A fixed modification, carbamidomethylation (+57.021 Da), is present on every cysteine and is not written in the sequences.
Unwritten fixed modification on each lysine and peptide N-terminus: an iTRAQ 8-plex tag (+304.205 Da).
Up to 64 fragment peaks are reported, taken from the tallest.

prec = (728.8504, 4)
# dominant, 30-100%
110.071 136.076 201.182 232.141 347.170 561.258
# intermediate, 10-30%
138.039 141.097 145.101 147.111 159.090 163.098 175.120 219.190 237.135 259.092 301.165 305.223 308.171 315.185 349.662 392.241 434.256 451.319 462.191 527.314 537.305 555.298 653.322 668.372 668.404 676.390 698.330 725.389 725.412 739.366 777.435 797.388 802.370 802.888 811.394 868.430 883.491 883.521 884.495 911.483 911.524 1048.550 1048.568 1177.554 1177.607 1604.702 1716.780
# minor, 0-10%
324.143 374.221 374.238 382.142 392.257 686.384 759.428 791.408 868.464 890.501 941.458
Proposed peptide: SYLGWHEQGDGSLFYGLHVDN(+0.98)GR (99%)
Error: -3.7 ppm
Matched intensity: 62%
Protein: Sulfite reductase [ferredoxin], chloroplastic (Ahy_B03g067018, A0A445A5G2)
Protein's organism: Arachis hypogaea
Measured neutral mass: 2911.372 Da
Fragment ions:
y1+ 175.12
y2+ 232.14
y3+ 347.17
y4+ 462.19
y5+ 561.26
y6+ 698.33
y6++ 349.66
y7+ 811.39
y8+ 868.43
b1+ 392.24
b2+ 555.30
b3+ 668.40
b4+ 725.41
b5+ 911.48
b6+ 1048.55
b7+ 1177.61
b8++ 653.32
b10++ 739.37
b14++ 941.46
b2-H2O+ 537.31
b12-NH3+ 1604.70
b12-H2O++ 802.37
a2+ 527.31
a5+ 883.49
int HV 237.14
int GLH 308.17
int WH 324.14
imm(H) 110.07
imm(Y) 136.08
imm(W) 159.09
a5+ 13C 884.50

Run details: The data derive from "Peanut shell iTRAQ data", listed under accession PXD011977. The specimen is from Arachis hypogaea. Conditions of this sample: run type: fraction series; material: shell; extract: high-pH reversed-phase peptide fraction; itraq channels: mixed treatment conditions. Digested with trypsin. The mass spectrometer was TripleTOF 5600.